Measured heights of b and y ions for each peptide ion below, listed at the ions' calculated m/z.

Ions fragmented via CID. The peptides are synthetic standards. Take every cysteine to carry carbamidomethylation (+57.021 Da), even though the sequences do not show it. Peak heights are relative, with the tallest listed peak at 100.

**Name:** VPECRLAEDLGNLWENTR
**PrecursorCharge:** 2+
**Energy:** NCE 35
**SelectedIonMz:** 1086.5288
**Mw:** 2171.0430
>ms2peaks
(326.171 1%) "b3"
(390.210 4%) "y3"
(486.202 1%) "b4"
(519.252 2%) "y4"
(592.292 1%) "b10²⁺"
(609.299 1%) "y10²⁺"
(642.303 4%) "b5"
(705.331 6%) "y5"
(709.339 1%) "y12²⁺"
(734.367 1%) "b13²⁺"
(755.387 3%) "b6"
(818.416 7%) "y6"
(826.424 4%) "b7"
(827.406 3%) "b14²⁺"
(843.932 4%) "y14²⁺"
(923.947 74%) "y15²⁺"
(932.458 4%) "y7"
(948.949 1%) "b16²⁺"
(955.467 23%) "b8"
(988.468 19%) "y16²⁺"
(989.480 10%) "y8"
(999.473 3%) "b17²⁺"
(1036.995 5%) "y17²⁺"
(1070.494 88%) "b9"
(1102.564 100%) "y9"
(1183.578 5%) "b10"
(1217.591 16%) "y10"
(1240.599 2%) "b11"
(1346.634 3%) "y11"
(1354.642 5%) "b12"
(1417.671 6%) "y12"
(1467.726 5%) "b13"
(1530.755 7%) "y13"
(1653.805 2%) "b14"
(1686.856 1%) "y14"
(1782.848 10%) "b15"
(1896.891 1%) "b16"
(1997.939 2%) "b17"

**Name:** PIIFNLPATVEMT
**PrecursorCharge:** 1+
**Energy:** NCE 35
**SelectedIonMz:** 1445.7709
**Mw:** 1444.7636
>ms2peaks
(471.297 2%) "b4"
(479.217 1%) "y4"
(580.265 1%) "y5"
(585.340 8%) "b5"
(651.302 2%) "y6"
(698.424 59%) "b6"
(748.355 91%) "y7"
(795.476 7%) "b7"
(861.439 18%) "y8"
(866.513 20%) "b8"
(967.561 23%) "b9"
(975.482 7%) "y9"
(1066.630 45%) "b10"
(1122.550 13%) "y10"
(1195.672 55%) "b11"
(1235.634 8%) "y11"
(1326.713 100%) "b12"
(1348.718 4%) "y12"

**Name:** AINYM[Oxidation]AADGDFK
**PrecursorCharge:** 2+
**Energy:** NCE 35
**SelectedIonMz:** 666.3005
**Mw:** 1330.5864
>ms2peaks
(294.181 19%) "y2"
(299.171 15%) "b3"
(362.169 1%) "y7²⁺"
(409.208 5%) "y3"
(462.235 9%) "b4"
(466.230 21%) "y4"
(517.218 5%) "y9²⁺"
(574.240 100%) "y10²⁺"
(581.257 28%) "y5"
(609.270 22%) "b5"
(630.782 7%) "y11²⁺"
(652.294 23%) "y6"
(680.307 6%) "b6"
(723.331 49%) "y7"
(751.344 12%) "b7"
(866.371 14%) "b8"
(870.366 43%) "y8"
(923.393 3%) "b9"
(1033.430 35%) "y9"
(1038.420 18%) "b10"
(1147.472 39%) "y10"
(1185.488 7%) "b11"

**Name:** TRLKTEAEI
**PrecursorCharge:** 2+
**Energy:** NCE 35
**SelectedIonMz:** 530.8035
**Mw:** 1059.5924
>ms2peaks
(250.171 1%) "b4²⁺"
(258.156 16%) "b2"
(261.145 3%) "y2"
(300.695 2%) "b5²⁺"
(332.182 5%) "y3"
(365.216 6%) "b6²⁺"
(371.240 11%) "b3"
(400.735 15%) "b7²⁺"
(402.229 1%) "y7²⁺"
(461.224 2%) "y4"
(465.256 100%) "b8²⁺"
(480.280 2%) "y8²⁺"
(499.335 45%) "b4"
(562.272 2%) "y5"
(600.383 9%) "b5"
(690.367 3%) "y6"
(729.425 34%) "b6"
(800.462 37%) "b7"
(803.451 6%) "y7"
(929.505 9%) "b8"
(959.552 1%) "y8"

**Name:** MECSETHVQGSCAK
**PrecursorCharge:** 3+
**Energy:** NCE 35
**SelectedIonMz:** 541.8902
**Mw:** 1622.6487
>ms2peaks
(218.150 1%) "y2"
(233.110 6%) "y4²⁺"
(261.090 11%) "b2"
(325.650 1%) "y6²⁺"
(375.184 1%) "y7²⁺"
(378.181 1%) "y3"
(421.121 4%) "b3"
(438.155 1%) "b7²⁺"
(443.714 2%) "y8²⁺"
(465.213 1%) "y4"
(487.689 1%) "b8²⁺"
(494.237 13%) "y9²⁺"
(508.153 1%) "b4"
(522.234 2%) "y5"
(551.718 1%) "b9²⁺"
(558.759 2%) "y10²⁺"
(580.229 1%) "b10²⁺"
(602.275 20%) "y11²⁺"
(623.745 1%) "b11²⁺"
(637.196 2%) "b5"
(650.293 3%) "y6"
(682.290 100%) "y12²⁺"
(738.243 7%) "b6"
(739.279 1%) "b13²⁺"
(746.811 29%) "y13²⁺"
(749.361 2%) "y7"
(875.302 1%) "b7"
(886.420 1%) "y8"
(974.371 1%) "b8"
(987.468 1%) "y9"
(1102.429 1%) "b9"
(1116.510 1%) "y10"
(1159.451 1%) "b10"
(1203.542 1%) "y11"
(1246.483 1%) "b11"

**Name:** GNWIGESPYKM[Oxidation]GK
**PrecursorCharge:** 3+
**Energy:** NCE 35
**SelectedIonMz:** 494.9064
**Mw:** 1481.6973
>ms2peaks
(147.113 1%) "y1"
(172.072 6%) "b2"
(176.088 1%) "y3²⁺"
(204.134 1%) "y2"
(240.136 1%) "y4²⁺"
(351.170 1%) "y3"
(358.151 24%) "b3"
(370.194 1%) "y6²⁺"
(413.710 17%) "y7²⁺"
(471.235 28%) "b4"
(478.231 7%) "y8²⁺"
(479.265 4%) "y4"
(506.742 100%) "y9²⁺"
(528.257 2%) "b5"
(563.284 97%) "y10²⁺"
(640.292 5%) "b11²⁺"
(642.328 2%) "y5"
(656.324 100%) "y11²⁺"
(657.299 19%) "b6"
(668.803 3%) "b12²⁺"
(713.345 1%) "y12²⁺"
(739.381 1%) "y6"
(744.331 1%) "b7"
(826.413 1%) "y7"
(841.384 1%) "b8"
(1012.477 1%) "y9"
(1125.561 1%) "y10"

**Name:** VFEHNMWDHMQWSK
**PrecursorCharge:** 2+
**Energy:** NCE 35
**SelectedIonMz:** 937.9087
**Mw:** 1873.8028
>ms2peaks
(376.187 1%) "b3"
(420.224 18%) "y3"
(466.208 1%) "y7²⁺"
(513.246 11%) "b4"
(530.221 8%) "b8²⁺"
(548.283 10%) "y4"
(559.248 2%) "y8²⁺"
(598.751 3%) "b9²⁺"
(627.289 19%) "b5"
(664.271 5%) "b10²⁺"
(679.323 19%) "y5"
(681.790 5%) "y10²⁺"
(728.300 31%) "b11²⁺"
(750.319 57%) "y11²⁺"
(758.329 32%) "b6"
(814.840 30%) "y12²⁺"
(816.382 100%) "y6"
(821.340 32%) "b12²⁺"
(864.856 36%) "b13²⁺"
(888.375 16%) "y13²⁺"
(931.409 6%) "y7"
(944.408 10%) "b7"
(1059.435 74%) "b8"
(1117.488 47%) "y8"
(1196.494 22%) "b9"
(1248.529 39%) "y9"
(1327.535 34%) "b10"
(1362.572 45%) "y10"
(1455.593 41%) "b11"
(1499.631 8%) "y11"
(1628.673 3%) "y12"
(1641.673 13%) "b12"
(1728.705 1%) "b13"
(1775.742 1%) "y13"